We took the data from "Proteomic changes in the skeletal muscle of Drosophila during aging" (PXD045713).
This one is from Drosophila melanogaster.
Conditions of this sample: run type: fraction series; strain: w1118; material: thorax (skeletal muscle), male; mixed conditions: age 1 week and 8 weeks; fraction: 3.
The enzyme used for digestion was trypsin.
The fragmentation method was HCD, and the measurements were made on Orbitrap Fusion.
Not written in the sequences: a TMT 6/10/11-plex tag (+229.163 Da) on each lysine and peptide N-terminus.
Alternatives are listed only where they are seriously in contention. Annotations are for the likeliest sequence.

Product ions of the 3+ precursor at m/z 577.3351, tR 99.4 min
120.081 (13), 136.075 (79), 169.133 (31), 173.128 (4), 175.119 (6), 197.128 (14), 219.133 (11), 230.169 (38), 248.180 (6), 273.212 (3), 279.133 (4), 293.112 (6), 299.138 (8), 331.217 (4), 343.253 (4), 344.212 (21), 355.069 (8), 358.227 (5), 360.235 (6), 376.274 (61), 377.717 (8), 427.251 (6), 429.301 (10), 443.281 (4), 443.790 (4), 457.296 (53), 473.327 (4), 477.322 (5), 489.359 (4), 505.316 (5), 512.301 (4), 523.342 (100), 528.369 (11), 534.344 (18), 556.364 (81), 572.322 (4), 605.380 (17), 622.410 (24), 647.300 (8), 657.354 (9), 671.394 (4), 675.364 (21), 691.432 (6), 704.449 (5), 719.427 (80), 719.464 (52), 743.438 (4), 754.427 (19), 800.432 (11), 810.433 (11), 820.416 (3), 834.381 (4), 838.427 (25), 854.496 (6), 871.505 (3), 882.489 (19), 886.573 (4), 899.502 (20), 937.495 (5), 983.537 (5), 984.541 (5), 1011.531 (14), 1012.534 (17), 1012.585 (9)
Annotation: 376.274: y1; 523.342: y2; 622.410: y3; 719.464: y4; 360.235: y4++; 344.212: b1; 457.296: b2; 556.364: b3; 719.427: b4; 882.489: b5; 1011.531: b6; 605.380: y3-NH3; 429.301: a2; 528.369: a3; 691.432: a4; 854.496: a5; 983.537: a6; 169.133: int(PV-CO); 197.128: int(PV); 293.112: int(YE); 120.081: immonium F; 136.075: immonium Y; 230.169: whole tag; 984.541: a6 isotope; 1012.534: b6 isotope
Plausible peptides: {"NLVYYEPVFK": "99%"}
Formula: C79[13C]8H130N14[15N]2O20
Calculated mass: 1728.9856 Da
Explained intensity: 72%
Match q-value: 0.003
Observed mass: 1728.983 Da
Residues the ladder does not order: none